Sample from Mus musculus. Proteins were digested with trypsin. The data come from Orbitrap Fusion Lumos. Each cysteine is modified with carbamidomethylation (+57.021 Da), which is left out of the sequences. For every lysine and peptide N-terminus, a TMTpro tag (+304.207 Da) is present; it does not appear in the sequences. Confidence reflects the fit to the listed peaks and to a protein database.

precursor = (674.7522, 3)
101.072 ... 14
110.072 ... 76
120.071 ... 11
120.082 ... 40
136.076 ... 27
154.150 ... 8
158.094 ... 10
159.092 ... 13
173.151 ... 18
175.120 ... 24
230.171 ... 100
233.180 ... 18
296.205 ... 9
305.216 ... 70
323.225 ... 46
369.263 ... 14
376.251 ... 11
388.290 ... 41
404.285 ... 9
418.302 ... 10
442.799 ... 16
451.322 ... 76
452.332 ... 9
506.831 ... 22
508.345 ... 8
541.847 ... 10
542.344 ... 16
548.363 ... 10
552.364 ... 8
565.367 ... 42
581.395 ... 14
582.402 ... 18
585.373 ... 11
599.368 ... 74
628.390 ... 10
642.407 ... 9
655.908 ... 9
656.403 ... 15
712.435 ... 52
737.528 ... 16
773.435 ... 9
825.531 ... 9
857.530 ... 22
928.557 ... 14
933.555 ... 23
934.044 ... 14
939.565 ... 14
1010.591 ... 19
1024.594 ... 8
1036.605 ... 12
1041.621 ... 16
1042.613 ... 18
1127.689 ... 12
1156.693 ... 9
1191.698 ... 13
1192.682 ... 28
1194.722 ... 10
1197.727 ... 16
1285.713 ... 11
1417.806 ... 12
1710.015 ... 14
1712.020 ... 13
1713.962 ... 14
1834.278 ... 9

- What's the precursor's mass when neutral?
  Evaluating 3 × (m/z − 1.00728) gives 2021.235 Da.

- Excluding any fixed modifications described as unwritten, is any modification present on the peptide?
  No, there is none to report.

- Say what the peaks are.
  451.322 (y1+ +K) | 565.367 (y2+ +N) | 712.435 (y3+ +F) | 825.531 (y4+ +I) | 939.565 (y5+ +N) | 1010.591 (y6+ +A) | 1285.713 (y8+ +FQ) | 737.528 (b1+ +K) | 369.263 (b1++) | 442.799 (b2++ +F) | 506.831 (b3++ +Q) | 542.344 (b4++ +A) | 1197.727 (b5+ +N) | 599.368 (b5++) | 655.908 (b6++ +I) | 101.072 (imm Q) | 120.082 (imm F) | 305.216 (intact tag)

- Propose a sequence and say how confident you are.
  KFQANIFNK - 0.99

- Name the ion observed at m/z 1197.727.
  m/z 1197.727 = b5+; the first 5 residues (KFQAN), charge 1+.

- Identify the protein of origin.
  Myosin phosphatase Rho-interacting protein (Mprip, P97434), residues 11 to 19 (not unique: other genes encoding it, 1).

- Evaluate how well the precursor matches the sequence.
  m/z calculated: 674.7487. Resulting error: +5.1 ppm.

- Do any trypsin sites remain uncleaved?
  It contains 1, located after K1.